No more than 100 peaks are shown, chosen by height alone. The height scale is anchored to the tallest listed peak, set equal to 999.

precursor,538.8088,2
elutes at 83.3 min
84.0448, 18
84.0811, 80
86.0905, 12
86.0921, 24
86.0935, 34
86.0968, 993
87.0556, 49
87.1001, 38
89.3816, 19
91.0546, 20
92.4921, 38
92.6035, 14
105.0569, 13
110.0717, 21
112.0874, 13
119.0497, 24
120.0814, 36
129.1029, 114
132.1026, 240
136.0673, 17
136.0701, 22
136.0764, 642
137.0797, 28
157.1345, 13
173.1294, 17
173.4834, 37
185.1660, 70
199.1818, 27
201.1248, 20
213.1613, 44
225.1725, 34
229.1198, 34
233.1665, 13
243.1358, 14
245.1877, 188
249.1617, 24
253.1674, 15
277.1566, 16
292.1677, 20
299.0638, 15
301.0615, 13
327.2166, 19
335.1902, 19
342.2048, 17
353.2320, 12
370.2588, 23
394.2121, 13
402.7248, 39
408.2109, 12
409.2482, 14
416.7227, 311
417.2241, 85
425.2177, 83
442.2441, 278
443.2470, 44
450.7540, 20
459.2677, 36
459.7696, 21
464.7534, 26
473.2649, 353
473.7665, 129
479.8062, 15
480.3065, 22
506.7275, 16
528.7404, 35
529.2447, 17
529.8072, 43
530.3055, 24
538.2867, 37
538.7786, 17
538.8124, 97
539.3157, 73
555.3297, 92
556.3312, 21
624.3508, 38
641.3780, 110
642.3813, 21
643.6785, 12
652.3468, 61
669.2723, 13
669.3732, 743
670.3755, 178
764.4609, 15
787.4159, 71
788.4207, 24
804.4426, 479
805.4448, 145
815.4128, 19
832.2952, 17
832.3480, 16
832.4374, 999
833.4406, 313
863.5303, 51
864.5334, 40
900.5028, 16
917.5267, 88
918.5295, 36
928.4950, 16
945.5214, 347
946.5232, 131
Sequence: RLGDLNYLI
Match probability: 99%
Calculated monoisotopic mass: 1075.6026 Da
Mass error: +0.4 ppm
Intensity explained: 84%
Cleavages seen: 6 of 8
Protein's organism: Homo sapiens
Residues the ladder does not order: R1-G3
Matched peaks: 86.0968 = Imm-L/I | 87.0556 = Imm-N | 87.1001 = Imm-L/I M+1 | 112.0874 = Imm-R-NH3 | 132.1026 = y1 | 136.0764 = Imm-Y | 137.0797 = Imm-Y M+1 | 201.1248 = int(DL-CO) | 229.1198 = int(DL) | 245.1877 = y2 | 249.1617 = int(YL-CO) | 253.1674 = b2-NH3 | 277.1566 = int(YL) | 327.2166 = b3 | 335.1902 = b6²⁺ | 408.2109 = b7-NH3²⁺ | 416.7227 = b7²⁺ | 417.2241 = b7²⁺ M+1 | 425.2177 = b4-NH3 | 442.2441 = b4 | 443.2470 = b4 M+1 | 464.7534 = b8-NH3²⁺ | 473.2649 = b8²⁺ | 473.7665 = b8²⁺ M+1 | 529.8072 = p-H2O²⁺ | 530.3055 = p-H2O²⁺ M+1 | 538.8124 = p²⁺ | 539.3157 = p²⁺ M+1 | 555.3297 = b5 | 556.3312 = b5 M+1 | 641.3780 = a6 | 642.3813 = a6 M+1 | 652.3468 = b6-NH3 | 669.3732 = b6 | 670.3755 = b6 M+1 | 804.4426 = a7 | 805.4448 = a7 M+1 | 815.4128 = b7-NH3 | 832.4374 = b7 | 833.4406 = b7 M+1 | 917.5267 = a8 | 918.5295 = a8 M+1 | 928.4950 = b8-NH3 | 945.5214 = b8 | 946.5232 = b8 M+1

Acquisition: The sample is from Homo sapiens. Conditions of this sample: run type: fraction series; strain: SK-N-MC expressing HLA-A*02:01; material: cells; health: Ewing sarcoma; treatment: interferon gamma; dose: 100 IU/mL; time: 24 h; extract: HLA class I peptides (bb7.2 immunoprecipitation); fraction: 10. Sample preparation did not include digestion with a protease. The fragmentation method was HCD, and the measurements were made on Orbitrap Fusion.